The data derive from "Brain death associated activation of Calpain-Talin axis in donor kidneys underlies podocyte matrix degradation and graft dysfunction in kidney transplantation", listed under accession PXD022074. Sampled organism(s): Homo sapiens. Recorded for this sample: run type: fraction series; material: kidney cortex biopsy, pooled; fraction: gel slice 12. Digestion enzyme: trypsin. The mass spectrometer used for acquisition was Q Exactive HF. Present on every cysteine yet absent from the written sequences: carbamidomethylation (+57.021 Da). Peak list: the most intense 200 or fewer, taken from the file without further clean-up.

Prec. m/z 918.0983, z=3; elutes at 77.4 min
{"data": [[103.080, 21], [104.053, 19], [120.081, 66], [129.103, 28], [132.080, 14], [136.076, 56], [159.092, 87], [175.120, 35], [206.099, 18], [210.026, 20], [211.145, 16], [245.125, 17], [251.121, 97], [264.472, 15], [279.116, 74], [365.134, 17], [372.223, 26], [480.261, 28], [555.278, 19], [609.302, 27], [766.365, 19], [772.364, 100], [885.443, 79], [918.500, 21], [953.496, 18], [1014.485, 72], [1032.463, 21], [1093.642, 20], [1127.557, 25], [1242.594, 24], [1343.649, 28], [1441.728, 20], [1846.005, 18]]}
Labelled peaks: y_1 +R (175.120) | y_4 +AFS (480.261) | y_5 +E (609.302) | y_7 +LY (885.443) | y_8 +E (1014.485) | y_9 +L (1127.557) | y_10 +D (1242.594) | y_11 +T (1343.649) | b_2 +MF (279.116) | b_6 (772.364) | y_2-17 (245.125) | y_9-18^2+ (555.278) | a_2 (251.121) | Imm-M (104.053) | Imm-F (120.081) | Imm-Y (136.076)
Top hit: MFMAYKDLYM[Oxidation]VTDLELYEAFSR
Confidence in the match: 70%
Alternative assignments: MFM[Oxidation]AYKDLYMVTDLELYEAFSR - 20%
Organism: Homo sapiens